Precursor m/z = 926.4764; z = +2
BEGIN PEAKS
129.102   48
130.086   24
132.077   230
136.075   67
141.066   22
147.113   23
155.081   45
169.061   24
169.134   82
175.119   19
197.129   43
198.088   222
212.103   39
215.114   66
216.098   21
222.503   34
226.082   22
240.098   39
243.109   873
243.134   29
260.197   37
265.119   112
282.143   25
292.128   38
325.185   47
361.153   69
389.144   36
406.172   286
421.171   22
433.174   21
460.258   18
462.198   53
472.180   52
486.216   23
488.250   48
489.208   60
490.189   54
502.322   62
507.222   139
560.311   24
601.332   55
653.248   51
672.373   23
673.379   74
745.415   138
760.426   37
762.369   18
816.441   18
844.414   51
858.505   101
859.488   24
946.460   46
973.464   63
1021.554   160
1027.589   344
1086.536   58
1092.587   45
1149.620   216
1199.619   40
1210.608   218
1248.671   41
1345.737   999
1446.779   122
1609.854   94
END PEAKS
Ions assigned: y1-H2O (129.102), y1-NH3 (130.086), immonium Y (136.075), y1 (147.113), internal PV-CO (169.134), internal PV (197.129), a2 (215.114), b2-NH3 (226.082), b2 (243.109), internal EI (243.134), y2 (260.197), internal YT (265.119), internal QY (292.128), internal PVGA (325.185), b3-NH3 (389.144), b3 (406.172), internal PVGAY (488.250), b4-H2O (489.208), b4-NH3 (490.189), y4 (502.322), b4 (507.222), internal PVGAYL (601.332), y13^2 (673.379), y7 (745.415), y8 (858.505), y9 (1021.554), y10 (1092.587), y11 (1149.620), y12 (1248.671), y13 (1345.737), y14 (1446.779), y15 (1609.854)
Candidate: (cam)-GQYTPVGAYLAGDEIIK - 0.65

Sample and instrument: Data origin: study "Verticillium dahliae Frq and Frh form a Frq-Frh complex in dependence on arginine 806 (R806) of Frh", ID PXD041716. Taxon: Verticillium dahliae JR2. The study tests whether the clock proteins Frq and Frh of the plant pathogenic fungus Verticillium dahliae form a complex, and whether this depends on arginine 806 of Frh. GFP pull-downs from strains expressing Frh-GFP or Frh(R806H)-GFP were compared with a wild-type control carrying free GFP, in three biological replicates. Proteins were digested with trypsin. Mass spectrometer used: Q Exactive HF. Charge deconvolution was applied to those fragments whose charge was readable.